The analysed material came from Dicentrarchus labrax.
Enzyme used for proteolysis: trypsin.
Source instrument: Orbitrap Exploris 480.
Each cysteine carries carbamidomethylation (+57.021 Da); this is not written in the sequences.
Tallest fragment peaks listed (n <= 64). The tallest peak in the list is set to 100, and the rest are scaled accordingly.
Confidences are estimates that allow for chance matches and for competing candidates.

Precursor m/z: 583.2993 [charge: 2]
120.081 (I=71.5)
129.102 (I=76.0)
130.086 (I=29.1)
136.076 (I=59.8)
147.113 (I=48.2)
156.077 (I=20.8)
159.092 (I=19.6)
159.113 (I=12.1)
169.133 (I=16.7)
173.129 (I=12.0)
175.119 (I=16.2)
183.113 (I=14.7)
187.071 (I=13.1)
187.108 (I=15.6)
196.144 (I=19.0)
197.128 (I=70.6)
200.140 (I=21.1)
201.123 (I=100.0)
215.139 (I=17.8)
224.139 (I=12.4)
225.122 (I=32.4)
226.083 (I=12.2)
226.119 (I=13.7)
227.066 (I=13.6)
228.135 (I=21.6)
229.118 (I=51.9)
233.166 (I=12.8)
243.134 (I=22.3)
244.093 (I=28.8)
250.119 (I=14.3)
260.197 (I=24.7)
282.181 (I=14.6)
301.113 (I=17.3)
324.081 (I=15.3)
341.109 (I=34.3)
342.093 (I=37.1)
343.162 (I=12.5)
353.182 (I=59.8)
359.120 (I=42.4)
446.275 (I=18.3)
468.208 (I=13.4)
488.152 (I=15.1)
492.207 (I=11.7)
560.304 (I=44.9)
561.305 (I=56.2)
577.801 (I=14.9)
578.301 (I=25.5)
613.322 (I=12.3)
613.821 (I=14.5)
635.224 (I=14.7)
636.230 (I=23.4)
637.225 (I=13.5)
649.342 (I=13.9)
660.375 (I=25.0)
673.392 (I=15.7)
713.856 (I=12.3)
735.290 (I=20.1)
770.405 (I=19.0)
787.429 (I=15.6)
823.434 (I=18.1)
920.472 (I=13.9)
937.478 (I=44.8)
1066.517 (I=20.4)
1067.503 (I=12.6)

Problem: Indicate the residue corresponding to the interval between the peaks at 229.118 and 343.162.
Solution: The peaks are 114.044 apart, matching asparagine (N) with residue mass 114.043.

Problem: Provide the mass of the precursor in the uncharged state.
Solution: The neutral mass is 1164.584 Da, from (m/z − 1.00728) × 2.

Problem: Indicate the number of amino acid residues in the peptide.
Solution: Peptide length = 9 residues.

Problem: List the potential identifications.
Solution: VENYVDWIK
Posterior probability: 99%

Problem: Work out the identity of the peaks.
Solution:
y1+: 147.113
y2+: 260.197
y3+: 446.275
y4+: 561.305
y5+: 660.375
y6+: 823.434
y7+: 937.478
y8+: 1066.517
b2+: 229.118
b3+: 343.162
y1-H2O+: 129.102
y1-NH3+: 130.086
a2+: 201.123
NYVD internal: 492.207
imm(Y): 136.076
imm(W): 159.092

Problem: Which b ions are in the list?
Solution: b2 and b3.

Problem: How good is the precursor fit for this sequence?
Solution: Against the calculated m/z of 583.2980, the error is +2.2 ppm.

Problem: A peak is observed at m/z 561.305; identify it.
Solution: Ion y4+ is the peak at m/z 561.305: the last 4 residues (DWIK), charge 1+.

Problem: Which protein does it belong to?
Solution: Complement component 1, r subcomponent (A0A8P4KMZ6), residues 677 to 685.